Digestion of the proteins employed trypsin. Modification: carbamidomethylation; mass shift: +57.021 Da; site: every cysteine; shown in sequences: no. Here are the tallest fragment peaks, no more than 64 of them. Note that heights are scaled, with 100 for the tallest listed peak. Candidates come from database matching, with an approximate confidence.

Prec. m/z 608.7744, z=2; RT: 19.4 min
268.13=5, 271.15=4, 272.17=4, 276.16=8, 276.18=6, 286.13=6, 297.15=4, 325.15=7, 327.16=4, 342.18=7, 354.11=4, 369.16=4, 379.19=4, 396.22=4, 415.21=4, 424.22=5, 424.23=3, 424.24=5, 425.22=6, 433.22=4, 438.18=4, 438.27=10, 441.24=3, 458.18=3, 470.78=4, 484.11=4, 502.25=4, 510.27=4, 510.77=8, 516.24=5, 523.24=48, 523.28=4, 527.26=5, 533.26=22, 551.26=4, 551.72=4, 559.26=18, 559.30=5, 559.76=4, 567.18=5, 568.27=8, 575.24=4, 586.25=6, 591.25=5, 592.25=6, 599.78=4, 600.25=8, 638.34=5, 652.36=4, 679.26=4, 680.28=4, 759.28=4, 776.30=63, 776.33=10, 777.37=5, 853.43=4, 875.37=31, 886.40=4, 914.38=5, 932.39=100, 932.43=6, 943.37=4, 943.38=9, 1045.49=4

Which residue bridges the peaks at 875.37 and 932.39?
The distance between the peaks is 57.02, which fits the residue mass of glycine (G), 57.02.

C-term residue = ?
Arginine [R].

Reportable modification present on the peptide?
Yes. Modification list: phosphorylation on Y6.

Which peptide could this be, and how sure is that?
GNLGVY[Phospho]QETR, probability 99%

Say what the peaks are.
ion	m/z
b3-NH3	268.13
y2	276.16
b4-NH3	325.15
b4	342.18
b5-NH3	424.22
y6²⁺	438.18
b5	441.24
y7-NH3²⁺	458.18
y4-NH3	516.24
y8²⁺	523.24
y4	533.26
parent-H2O²⁺	599.78
parent-NH3²⁺	600.25
y5-NH3	759.28
y5	776.30
y6	875.37
y7-H2O	914.38
y7	932.39
y8	1045.49

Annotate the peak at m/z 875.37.
That peak, m/z 875.37, is y6: the last 6 residues (VYQETR), charge 1+.

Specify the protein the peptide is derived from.
CD2 antigen cytoplasmic tail-binding protein 2 (CD2BP2, O95400), residues 213 to 222.

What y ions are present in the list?
y2, y4, y5, y6, y7 and y8.